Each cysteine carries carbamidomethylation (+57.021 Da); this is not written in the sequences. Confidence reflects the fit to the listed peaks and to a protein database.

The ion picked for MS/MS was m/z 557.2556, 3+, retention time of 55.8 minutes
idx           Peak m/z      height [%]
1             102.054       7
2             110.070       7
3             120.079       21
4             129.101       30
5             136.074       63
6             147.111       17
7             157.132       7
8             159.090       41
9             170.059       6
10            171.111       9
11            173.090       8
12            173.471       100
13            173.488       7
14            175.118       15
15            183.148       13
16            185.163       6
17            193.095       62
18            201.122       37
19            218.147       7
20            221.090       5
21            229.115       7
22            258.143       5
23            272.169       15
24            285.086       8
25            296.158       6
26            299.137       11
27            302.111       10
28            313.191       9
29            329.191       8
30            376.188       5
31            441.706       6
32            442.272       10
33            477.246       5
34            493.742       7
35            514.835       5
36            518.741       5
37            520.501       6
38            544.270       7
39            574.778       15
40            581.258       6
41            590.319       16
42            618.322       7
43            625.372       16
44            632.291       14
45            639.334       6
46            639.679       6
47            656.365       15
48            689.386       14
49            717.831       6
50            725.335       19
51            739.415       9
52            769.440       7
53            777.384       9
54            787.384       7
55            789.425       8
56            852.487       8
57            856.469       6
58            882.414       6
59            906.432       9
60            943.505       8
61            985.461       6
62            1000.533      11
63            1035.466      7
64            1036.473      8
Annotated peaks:
- imm E, 102.054
- y1-H2O+, 129.101
- imm Y, 136.074
- y1+, 147.111
- imm W, 159.090
- a2+, 193.095
- y2-NH3+, 201.122
- y2+, 218.147
- b2+, 221.090
- y4+, 477.246
- y10++, 574.778
- y11++, 632.291
- y12++, 725.335
- y7+, 777.384
- y8+, 906.432
- y9+, 1035.466
- y9+ isotope, 1036.473
Possible peptides:
1. GYWDLEEGKDCVAK (high)
Elemental formula: C73H108N18O25S; Precursor error: -0.2 ppm; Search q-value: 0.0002; Species: Labeo rohita; Stretches of unproven order: G1-Y2, G8-D10, C11-V12
Likely also present: LGSSIDVAVPR, 2+, precursor 557.32. Ions: b2+ 171.111, y1+ 175.118, b3+ 258.143, y2+ 272.169, y4+ 442.272, y6+ 656.365, y9+ 943.505, y10+ 1000.533

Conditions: The biological material was derived from Labeo rohita. Recorded for this sample: material: intestine tissue; treatment: vehicle (PBS injection); time: 48 hours post infection. Protein cleavage by trypsin. Instrument = Orbitrap Fusion; fragmentation = HCD.